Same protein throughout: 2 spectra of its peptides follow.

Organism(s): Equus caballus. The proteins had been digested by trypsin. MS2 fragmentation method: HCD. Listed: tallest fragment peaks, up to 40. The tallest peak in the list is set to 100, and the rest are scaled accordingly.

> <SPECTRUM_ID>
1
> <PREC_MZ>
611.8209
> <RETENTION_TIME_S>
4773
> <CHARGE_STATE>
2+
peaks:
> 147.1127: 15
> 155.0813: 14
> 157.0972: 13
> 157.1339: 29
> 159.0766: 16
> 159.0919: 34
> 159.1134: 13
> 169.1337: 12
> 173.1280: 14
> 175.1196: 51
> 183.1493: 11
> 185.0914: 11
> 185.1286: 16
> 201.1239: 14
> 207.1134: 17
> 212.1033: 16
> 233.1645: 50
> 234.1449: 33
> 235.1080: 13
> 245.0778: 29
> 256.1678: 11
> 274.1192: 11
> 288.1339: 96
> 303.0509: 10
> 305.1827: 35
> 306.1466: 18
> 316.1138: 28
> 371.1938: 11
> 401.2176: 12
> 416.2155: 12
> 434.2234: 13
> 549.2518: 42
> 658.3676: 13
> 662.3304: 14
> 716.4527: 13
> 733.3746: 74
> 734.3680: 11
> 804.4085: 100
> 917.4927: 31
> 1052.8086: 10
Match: ASFLAAIDEASK (confidence 0.99)
Labelled peaks: 804.4085 y8 | 288.1339 b3-H2O | 733.3746 y7 | 549.2518 y5 | 305.1827 y3 | 234.1449 y2 | 917.4927 y9 | 245.0778 int. DE | 157.1339 int. LA-CO | 316.1138 int. DEA | 306.1466 b3 | 207.1134 int. SF-CO | 185.1286 int. LA | 159.0766 b2 | 147.1127 y1 | 662.3304 y6 | 434.2234 y4 | 235.1080 int. SF | 416.2155 y4-H2O | 401.2176 b4-H2O | 256.1678 int. LAA | 371.1938 int. AAID

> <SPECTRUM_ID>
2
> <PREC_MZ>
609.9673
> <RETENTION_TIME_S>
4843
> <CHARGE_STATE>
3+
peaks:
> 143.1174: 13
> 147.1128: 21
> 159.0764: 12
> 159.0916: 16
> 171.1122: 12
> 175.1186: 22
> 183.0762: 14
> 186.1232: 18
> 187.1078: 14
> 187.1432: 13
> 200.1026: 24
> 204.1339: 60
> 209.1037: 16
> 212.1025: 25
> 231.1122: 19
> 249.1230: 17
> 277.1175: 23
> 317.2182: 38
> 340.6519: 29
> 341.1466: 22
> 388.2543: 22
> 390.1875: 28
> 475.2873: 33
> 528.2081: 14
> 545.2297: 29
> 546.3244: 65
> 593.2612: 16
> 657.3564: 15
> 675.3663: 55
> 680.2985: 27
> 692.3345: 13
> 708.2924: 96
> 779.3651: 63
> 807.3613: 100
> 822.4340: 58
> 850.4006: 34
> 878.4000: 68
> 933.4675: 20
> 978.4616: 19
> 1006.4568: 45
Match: DSGREYVAQFEASALGK (confidence 0.99)
Labelled peaks: 807.3613 b7 | 708.2924 b6 | 878.4000 b8 | 546.3244 y6 | 779.3651 a7 | 204.1339 y2 | 822.4340 y8 | 675.3663 y7 | 1006.4568 b9 | 317.2182 y3 | 850.4006 a8 | 475.2873 y5 | 545.2297 b5 | 680.2985 a6 | 200.1026 int. AQ | 277.1175 int. FE | 388.2543 y4 | 147.1128 y1 | 933.4675 y9-NH3 | 978.4616 a9 | 186.1232 y2-H2O | 249.1230 int. FE-CO | 657.3564 y7-H2O | 187.1078 y2-NH3 | 528.2081 b5-NH3 | 143.1174 int. VA-CO | 171.1122 int. VA | 159.0764 int. AS

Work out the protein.
Apolipoprotein A-I (APOA1, A0A9L0RR06).

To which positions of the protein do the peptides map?
DSGREYVAQFEASALGK (47-63), ASFLAAIDEASK (235-246).

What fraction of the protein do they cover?
29 of 251 residues covered (12%).